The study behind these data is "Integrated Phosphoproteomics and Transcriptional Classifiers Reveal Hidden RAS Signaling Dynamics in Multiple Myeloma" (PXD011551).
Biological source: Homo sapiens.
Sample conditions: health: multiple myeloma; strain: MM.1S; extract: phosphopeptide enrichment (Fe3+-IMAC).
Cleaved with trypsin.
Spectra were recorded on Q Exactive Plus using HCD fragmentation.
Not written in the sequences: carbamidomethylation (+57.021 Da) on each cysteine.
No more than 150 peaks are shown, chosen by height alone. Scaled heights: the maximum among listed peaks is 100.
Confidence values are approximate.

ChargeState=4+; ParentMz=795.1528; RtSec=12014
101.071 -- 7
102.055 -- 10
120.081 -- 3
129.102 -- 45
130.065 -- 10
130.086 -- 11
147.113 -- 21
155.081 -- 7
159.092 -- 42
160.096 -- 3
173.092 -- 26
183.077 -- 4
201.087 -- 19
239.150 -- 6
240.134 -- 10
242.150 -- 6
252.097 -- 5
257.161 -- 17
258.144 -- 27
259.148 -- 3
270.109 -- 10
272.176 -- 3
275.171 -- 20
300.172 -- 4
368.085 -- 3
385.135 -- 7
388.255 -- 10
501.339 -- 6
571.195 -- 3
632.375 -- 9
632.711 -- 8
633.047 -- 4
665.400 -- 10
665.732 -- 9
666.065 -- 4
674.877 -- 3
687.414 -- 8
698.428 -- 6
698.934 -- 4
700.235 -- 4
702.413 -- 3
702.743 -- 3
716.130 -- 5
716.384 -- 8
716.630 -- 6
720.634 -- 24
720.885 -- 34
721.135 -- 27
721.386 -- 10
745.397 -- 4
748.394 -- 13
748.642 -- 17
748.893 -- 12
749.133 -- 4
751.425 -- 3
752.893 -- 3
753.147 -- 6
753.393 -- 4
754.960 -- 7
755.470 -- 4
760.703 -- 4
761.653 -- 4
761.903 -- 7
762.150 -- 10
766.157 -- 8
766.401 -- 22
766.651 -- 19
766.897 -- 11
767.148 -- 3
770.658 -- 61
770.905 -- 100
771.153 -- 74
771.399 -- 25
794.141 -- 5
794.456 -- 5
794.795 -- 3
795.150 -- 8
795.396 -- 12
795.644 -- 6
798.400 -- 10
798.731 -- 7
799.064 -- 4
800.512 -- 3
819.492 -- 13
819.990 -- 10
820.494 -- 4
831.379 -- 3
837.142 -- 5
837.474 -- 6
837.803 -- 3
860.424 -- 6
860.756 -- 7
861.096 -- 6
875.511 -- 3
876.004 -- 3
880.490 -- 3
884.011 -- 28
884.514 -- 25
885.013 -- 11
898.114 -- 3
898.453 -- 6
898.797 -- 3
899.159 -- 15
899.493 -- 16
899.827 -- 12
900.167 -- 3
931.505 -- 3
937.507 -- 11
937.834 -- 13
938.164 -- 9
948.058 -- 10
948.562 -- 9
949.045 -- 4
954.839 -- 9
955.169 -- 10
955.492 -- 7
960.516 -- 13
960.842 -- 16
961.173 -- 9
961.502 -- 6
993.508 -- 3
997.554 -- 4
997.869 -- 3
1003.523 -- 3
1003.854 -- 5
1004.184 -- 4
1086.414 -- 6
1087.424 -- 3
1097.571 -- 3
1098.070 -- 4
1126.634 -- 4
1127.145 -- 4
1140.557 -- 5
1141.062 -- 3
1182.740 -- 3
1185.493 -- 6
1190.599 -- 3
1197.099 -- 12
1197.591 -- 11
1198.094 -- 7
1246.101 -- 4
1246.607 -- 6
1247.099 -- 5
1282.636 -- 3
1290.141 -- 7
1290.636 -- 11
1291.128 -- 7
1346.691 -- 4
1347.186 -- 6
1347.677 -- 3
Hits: {"AES[+79.9663]DGEEKEEVKEELGRPATLLWLIQK": 0.99}
Modifications: phosphorylation on S3; Formula: C136H222N35O50P; Calculated mass: 3176.5642 Da; Bond coverage: 18 of 26; Protein match: Small subunit processome component 20 homolog (UTP20, O75691); Location: 2599-2625; Species: Homo sapiens; Stretches of unproven order: A1-E2, G5-E6, E7-K8, G16-R17, P18-L21
What each peak is:
Imm-Q: 101.071
Imm-E: 102.055
y_1-H2O: 129.102
y_1-NH3: 130.086
y_1: 147.113
Imm-W: 159.092
Imm-W isotope: 160.096
a_2: 173.092
b_2-H2O: 183.077
b_2: 201.087
int(IQ): 242.150
y_2-H2O: 257.161
y_2-NH3: 258.144
y_2-NH3 isotope: 259.148
b_3-H3PO4: 270.109
int(LW-CO): 272.176
y_2: 275.171
int(LW): 300.172
b_3: 368.085
b_4-H3PO4: 385.135
y_3: 388.255
y_4: 501.339
b_6-H3PO4: 571.195
y_16+++: 632.375
y_16+++ isotope: 632.711
y_16+++ 2nd isotope: 633.047
y_17+++: 665.400
y_17+++ isotope: 665.732
y_17+++ 2nd isotope: 666.065
y_5: 687.414
y_12++: 698.428
y_12++ isotope: 698.934
b_7-H3PO4: 700.235
y_19+++: 751.425
y_13++: 754.960
parent-H3PO4++++: 770.658
parent-H3PO4++++ isotope: 770.905
parent-H3PO4++++ 2nd isotope: 771.153
parent-H3PO4++++ 3rd isotope: 771.399
parent++++: 795.150
parent++++ isotope: 795.396
parent++++ 2nd isotope: 795.644
y_6: 800.512
y_14++: 819.492
y_14++ isotope: 819.990
y_14++ 2nd isotope: 820.494
y_21+++: 837.142
y_21+++ isotope: 837.474
y_21+++ 2nd isotope: 837.803
y_15-NH3++: 875.511
y_15++: 884.011
y_15++ isotope: 884.514
y_15++ 2nd isotope: 885.013
y_23+++: 899.159
y_23+++ isotope: 899.493
y_23+++ 2nd isotope: 899.827
y_23+++ 3rd isotope: 900.167
y_24+++: 937.507
y_24+++ isotope: 937.834
y_24+++ 2nd isotope: 938.164
y_16++: 948.058
y_16++ isotope: 948.562
b_10-H3PO4: 1086.414
b_10-H3PO4 isotope: 1087.424
y_19++: 1126.634
y_19++ isotope: 1127.145
b_21-H3PO4++: 1140.557
b_21-H3PO4++ isotope: 1141.062
y_10: 1182.740
b_11-H3PO4: 1185.493
b_22-H3PO4++: 1197.099
b_22-H3PO4++ isotope: 1197.591
b_22-H3PO4++ 2nd isotope: 1198.094
b_23-H3PO4++: 1290.141
b_23-H3PO4++ isotope: 1290.636
b_23-H3PO4++ 2nd isotope: 1291.128
b_24-H3PO4++: 1346.691
b_24-H3PO4++ isotope: 1347.186
b_24-H3PO4++ 2nd isotope: 1347.677